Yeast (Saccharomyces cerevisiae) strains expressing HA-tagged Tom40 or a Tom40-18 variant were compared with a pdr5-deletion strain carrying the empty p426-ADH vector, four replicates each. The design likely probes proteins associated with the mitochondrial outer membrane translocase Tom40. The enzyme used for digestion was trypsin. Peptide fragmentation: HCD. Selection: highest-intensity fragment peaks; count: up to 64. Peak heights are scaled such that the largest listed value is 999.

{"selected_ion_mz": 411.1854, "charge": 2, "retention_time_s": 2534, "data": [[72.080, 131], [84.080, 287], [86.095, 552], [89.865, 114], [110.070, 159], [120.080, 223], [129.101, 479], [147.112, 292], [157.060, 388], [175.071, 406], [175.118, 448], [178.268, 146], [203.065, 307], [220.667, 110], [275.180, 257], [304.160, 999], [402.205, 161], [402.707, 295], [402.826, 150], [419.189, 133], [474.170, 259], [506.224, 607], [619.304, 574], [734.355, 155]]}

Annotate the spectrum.
y1+ +R 175.12, y2+ +E 304.16, y3+ +D 419.19, y4+ +S 506.22, y5+ +L 619.30, b2+ +SD 203.07, a2+ 175.07, Imm-L/I 86.10

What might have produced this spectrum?
SDLSDER (0.99)